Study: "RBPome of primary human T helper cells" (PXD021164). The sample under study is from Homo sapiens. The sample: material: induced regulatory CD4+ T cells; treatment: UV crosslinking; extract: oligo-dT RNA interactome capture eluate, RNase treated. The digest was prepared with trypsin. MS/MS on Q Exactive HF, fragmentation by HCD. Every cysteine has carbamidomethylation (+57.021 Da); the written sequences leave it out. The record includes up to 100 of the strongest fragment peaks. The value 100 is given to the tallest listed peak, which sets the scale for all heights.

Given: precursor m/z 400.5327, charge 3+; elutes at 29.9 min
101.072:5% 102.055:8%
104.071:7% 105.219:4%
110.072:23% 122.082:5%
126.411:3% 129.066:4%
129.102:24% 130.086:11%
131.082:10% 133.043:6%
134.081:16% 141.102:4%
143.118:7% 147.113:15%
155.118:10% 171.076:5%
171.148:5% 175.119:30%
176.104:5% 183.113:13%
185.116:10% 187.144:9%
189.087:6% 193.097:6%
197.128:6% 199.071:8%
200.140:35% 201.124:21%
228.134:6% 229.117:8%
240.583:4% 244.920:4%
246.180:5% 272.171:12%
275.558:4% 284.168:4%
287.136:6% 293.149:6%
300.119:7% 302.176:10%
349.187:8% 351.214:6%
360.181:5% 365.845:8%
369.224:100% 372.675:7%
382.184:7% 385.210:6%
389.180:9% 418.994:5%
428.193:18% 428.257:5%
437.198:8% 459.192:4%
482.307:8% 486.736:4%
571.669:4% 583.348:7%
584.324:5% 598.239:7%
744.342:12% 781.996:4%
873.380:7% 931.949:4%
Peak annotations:
147.113 → y1 +K
246.180 → y2 +V
584.324 → y5 +NSH
744.342 → y6 +C
372.675 → y6++
873.380 → y7 +E
437.198 → y7++
486.736 → y8++ +V
228.134 → b2 +NI
129.102 → y1-H2O
130.086 → y1-NH3
428.193 → y7-H2O++
200.140 → a2
102.055 → imm(E)
110.072 → imm(H)
133.043 → imm(C(cam))
Peptide: NIVECNSHVK, 0.99
Calculated monoisotopic mass: 1198.5765 Da
Precursor mass error: -0.2 ppm
Explained intensity: 30%
Bond coverage: 6 of 9
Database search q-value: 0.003
Protein match: NFX1-type zinc finger-containing protein 1 (ZNFX1, Q9P2E3)
Position in protein: 535-544
Neutral mass: 1198.576 Da
Order taken from the database: N1-I2, N6-H8